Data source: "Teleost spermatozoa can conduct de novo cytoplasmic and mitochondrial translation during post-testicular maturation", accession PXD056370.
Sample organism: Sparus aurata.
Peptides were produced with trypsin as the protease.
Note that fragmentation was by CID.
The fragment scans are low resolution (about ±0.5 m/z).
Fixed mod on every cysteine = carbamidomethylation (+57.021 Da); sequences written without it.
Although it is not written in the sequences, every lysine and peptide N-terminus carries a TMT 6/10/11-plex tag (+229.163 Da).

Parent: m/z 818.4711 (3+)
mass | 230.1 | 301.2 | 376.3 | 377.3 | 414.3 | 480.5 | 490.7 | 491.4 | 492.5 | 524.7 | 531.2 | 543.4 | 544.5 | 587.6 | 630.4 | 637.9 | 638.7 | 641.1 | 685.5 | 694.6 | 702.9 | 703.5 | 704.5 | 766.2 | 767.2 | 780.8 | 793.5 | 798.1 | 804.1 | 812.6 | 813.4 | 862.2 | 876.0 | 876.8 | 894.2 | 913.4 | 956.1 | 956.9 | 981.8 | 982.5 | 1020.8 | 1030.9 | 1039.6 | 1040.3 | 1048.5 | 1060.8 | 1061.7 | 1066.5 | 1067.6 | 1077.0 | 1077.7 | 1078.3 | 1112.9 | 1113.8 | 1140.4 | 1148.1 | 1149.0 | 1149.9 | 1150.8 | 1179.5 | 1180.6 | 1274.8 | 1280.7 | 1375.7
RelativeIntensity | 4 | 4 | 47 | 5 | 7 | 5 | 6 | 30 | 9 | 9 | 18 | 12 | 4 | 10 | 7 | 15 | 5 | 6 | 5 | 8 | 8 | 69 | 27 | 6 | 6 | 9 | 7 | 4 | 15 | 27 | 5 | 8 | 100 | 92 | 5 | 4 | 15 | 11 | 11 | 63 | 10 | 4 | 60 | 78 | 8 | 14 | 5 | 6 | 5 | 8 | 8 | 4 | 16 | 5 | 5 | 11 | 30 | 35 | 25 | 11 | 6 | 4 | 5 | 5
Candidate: AIESYTTALTLKPDDK (prob. 99%)
Molecular formula: C102[13C]12H188N21[15N]3O34
Calculated mass: 2452.4033 Da
Precursor error: -4.8 ppm
Explained intensity: 57%
Bond coverage: 13 of 15
Source protein: Outer dynein arm-docking complex subunit 4 (ODAD4, A0A671XPR2)
Order not fixed by the main ion series: T7-A8, P13-D14
Matched peaks:
y1 376.3
y2 491.4
y4 703.5
y5 1060.8
y5^2+ 531.2
y6^2+ 587.6
y7 1274.8
y8^2+ 694.6
y10^2+ 780.8
y13^2+ 956.1
y14^2+ 1020.8
y15^2+ 1077.0
b1 301.2
b2 414.3
b3 543.4
b4 630.4
b5 793.5
b8 1066.5
b10 1280.7
b10^2+ 641.1
b12^2+ 876.0
b14^2+ 982.5
b15^2+ 1039.6
y7^2+ or y13^3+ 637.9
prec-18^3+ 812.6
y1 isotope 377.3
y2 isotope 492.5
b3 isotope 544.5
y4 isotope 704.5
y5 isotope 1061.7
b8 isotope 1067.6